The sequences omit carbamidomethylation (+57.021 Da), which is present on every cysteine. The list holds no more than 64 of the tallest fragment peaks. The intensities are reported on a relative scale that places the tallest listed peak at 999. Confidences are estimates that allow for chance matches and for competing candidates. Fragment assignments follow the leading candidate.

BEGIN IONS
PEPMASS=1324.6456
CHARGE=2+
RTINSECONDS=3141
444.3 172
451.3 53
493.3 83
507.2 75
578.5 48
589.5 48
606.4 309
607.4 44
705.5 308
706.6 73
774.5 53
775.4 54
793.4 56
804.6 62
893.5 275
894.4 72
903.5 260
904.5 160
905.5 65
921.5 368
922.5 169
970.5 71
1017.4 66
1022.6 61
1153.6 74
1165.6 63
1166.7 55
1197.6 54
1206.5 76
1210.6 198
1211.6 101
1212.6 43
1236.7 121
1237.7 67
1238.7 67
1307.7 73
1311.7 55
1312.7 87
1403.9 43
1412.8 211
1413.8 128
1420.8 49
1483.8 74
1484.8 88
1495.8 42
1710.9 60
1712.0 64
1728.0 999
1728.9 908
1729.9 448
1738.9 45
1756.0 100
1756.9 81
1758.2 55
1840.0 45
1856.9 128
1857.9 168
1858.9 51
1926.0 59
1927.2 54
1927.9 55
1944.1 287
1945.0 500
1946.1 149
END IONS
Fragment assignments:
y4: 444.3
y8: 893.5
y9 +E: 1022.6
y10 +M: 1153.6
y11 +G: 1210.6
y12 +T: 1311.7
y13 +T: 1412.8
y14 +A: 1483.8
y16 +PF: 1728.0
y17 +E: 1856.9
y18 +S: 1944.1
b4: 493.3
b5 +I: 606.4
b6 +V: 705.5
b8 +SE: 921.5
b10 +PF: 1165.6
b11 +A: 1236.7
b14 +TTG: 1495.8
b16 +ME: 1756.0
y16-NH3: 1710.9
y17-NH3: 1840.0
y18-H2O: 1926.0
y22-H2O^2: 1197.6
b7-H2O: 774.5
b7-NH3: 775.4
b8-H2O: 903.5
b13-H2O: 1420.8
b16-NH3: 1738.9
a5: 578.5
b5+i: 607.4
b6+i: 706.6
y8+i: 894.4
b8+i: 922.5
b10+i: 1166.7
y11+i: 1211.6
b11+i: 1237.7
y13+i: 1413.8
y16-NH3+i: 1712.0
y16+i: 1728.9
b16+i: 1756.9
y17+i: 1857.9
y18-H2O+i: 1927.2
Top hit: VHQQIVSEPFATTGMEGNYDVVAR
Match probability: 0.99
Molecular formula: C115H178N32O38S
Calculated monoisotopic mass: 2647.2701 Da
Precursor mass error: +2.5 ppm
Intensity explained: 74%

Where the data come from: The sample originates from Cutibacterium granulosum DSM 20700. The protease used was trypsin. Peptides were fragmented with CID and the spectra were recorded on Orbitrap Fusion Lumos. Low-resolution MS/MS; allow 0.5 m/z on fragment masses.